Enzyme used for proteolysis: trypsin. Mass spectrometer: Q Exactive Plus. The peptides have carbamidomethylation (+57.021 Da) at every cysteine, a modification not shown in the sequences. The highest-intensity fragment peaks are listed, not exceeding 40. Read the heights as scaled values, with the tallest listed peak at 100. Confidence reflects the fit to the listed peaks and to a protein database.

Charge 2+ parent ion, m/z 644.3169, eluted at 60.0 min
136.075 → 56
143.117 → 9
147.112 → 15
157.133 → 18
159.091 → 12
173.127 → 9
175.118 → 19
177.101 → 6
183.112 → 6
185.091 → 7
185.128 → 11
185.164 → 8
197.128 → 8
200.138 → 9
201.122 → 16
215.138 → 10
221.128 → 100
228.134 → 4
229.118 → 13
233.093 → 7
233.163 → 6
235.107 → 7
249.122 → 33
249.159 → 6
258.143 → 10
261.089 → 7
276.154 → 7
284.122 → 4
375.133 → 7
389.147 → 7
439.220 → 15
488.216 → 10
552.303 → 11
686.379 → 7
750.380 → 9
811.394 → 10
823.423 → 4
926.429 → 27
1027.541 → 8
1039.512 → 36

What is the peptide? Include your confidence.
TFLDCVLYEK - very strong, 99%

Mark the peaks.
Imm-Y: 136.075
y1: 147.112
int LD-CO: 201.122
a2: 221.128
int LD: 229.118
b2: 249.122
y2-H2O: 258.143
y2: 276.154
int DCV: 375.133
int LDC: 389.147
y3: 439.220
int LDCV: 488.216
y4: 552.303
y6: 811.394
y7: 926.429
y8: 1039.512

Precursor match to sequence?
Error in ppm: -1.9 (calculated m/z 644.3181).

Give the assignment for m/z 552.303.
Ion y4 is the peak at m/z 552.303: the last 4 residues (LYEK), charge 1+.

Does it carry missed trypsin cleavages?
It has none.

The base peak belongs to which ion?
The peak at m/z 221.128 is a2: the first 2 residues (TF), charge 1+, minus CO.